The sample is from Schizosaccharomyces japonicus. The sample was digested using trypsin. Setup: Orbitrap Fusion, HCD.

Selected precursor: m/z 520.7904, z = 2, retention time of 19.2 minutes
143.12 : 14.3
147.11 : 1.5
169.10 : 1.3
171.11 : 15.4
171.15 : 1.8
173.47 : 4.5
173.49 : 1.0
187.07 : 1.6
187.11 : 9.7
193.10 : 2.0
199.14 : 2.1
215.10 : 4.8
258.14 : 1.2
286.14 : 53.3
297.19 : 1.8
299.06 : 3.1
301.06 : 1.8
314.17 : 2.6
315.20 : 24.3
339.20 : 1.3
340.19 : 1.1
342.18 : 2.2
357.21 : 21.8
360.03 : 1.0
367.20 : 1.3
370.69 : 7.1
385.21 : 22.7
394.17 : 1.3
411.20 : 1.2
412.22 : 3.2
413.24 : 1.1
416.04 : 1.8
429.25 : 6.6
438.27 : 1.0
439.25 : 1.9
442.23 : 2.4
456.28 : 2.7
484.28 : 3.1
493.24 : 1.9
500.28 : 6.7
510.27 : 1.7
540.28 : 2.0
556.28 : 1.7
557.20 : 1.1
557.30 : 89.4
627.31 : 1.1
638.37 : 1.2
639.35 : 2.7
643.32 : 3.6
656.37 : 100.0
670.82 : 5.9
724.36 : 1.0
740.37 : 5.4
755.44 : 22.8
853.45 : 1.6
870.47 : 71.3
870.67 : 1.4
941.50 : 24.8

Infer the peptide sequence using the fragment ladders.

Taking the precursor at m/z 520.7904 with its charge of 2+, we get a neutral mass of 1039.566 Da.

y ions in order from the C-terminus, measured from water plus a proton (19.018):
y1 147.11: +128.09 = K
y3 315.20: +168.09 = tentatively A + P, order unknown
y4 429.25: +114.05 = N
y5 500.28: +71.03 = A
y6 557.30: +57.02 = G
y7 656.37: +99.07 = V
y8 755.44: +99.07 = V
y9 870.47: +115.03 = D
y10 941.50: +71.03 = A
Interval from the last y ion to the full peptide (MH+): 99.07 = V

The b ions, taken from the N-terminus, build up from a proton (1.007):
b2 171.11: +170.10 = tentatively A + V, or G + L/I, order unknown
b3 286.14: +115.03 = D
b4 385.21: +99.07 = V
b5 484.28: +99.07 = V

So far the sequence reads VADVVGAN(168.09 Da)K, with masses in place of the unread parts.

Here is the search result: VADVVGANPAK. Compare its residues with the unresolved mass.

168.09 Da is PA, whose residues add up to 168.090.
Calculated mass 1039.566 Da; observed 1039.566 Da.

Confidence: very strong
Assigned peaks: 143.12 = a2; 147.11 = y1; 169.10 = internal PA; 171.11 = b2; 171.15 = internal VV-CO; 187.07 = internal AD; 187.11 = internal DV-CO; 199.14 = internal VV; 215.10 = internal DV; 258.14 = a3; 286.14 = b3; 297.19 = y3-H2O; 314.17 = internal DVV; 315.20 = y3; 342.18 = internal VGAN; 357.21 = a4; 367.20 = b4-H2O; 385.21 = b4; 412.22 = y4-NH3; 429.25 = y4; 456.28 = a5; 484.28 = b5; 500.28 = y5; 540.28 = y6-NH3; 557.30 = y6; 656.37 = y7; 755.44 = y8; 870.47 = y9; 941.50 = y10